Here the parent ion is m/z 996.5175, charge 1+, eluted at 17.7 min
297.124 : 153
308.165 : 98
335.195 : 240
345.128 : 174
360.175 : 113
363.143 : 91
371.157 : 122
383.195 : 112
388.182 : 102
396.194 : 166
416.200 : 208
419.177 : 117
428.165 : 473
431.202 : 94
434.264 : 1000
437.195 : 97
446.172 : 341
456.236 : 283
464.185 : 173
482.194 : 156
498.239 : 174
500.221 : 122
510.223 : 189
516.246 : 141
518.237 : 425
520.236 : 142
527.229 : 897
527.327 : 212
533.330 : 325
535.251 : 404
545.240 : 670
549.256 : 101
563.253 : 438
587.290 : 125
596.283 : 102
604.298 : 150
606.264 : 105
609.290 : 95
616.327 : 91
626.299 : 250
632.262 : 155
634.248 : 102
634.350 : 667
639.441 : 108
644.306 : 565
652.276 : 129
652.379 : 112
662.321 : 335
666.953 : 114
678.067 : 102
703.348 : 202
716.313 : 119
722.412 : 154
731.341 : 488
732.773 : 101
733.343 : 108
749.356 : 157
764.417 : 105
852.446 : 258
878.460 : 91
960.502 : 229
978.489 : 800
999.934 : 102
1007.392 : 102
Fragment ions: 335.195 = y3 | 434.264 = y4 | 533.330 = y5 | 852.446 = y8 | 464.185 = b5 | 563.253 = b6 | 662.321 = b7 | 749.356 = b8 | 446.172 = b5-H2O | 545.240 = b6-H2O | 644.306 = b7-H2O | 731.341 = b8-H2O | 535.251 = a6 | 978.489 = precursor-H2O
Top candidate: GSMSTVVSTK
Assignment confidence: 99%
Chemical formula: C40H73N11O16S | Calculated monoisotopic mass: 995.4957 Da | Backbone bonds with an ion: 5 of 9 | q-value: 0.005 | Protein's organism: Homo sapiens | Neutral mass: 995.510 Da

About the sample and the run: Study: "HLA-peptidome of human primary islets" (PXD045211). Sample origin: Homo sapiens. Recorded for this sample: material: pancreatic islets; clinical group: non-diabetic donor; treatment: none (untreated); extract: HLA class I-bound peptides (W6/32 immunoprecipitation). Prep note: protease digestion skipped. Spectra were acquired on timsTOF SCP.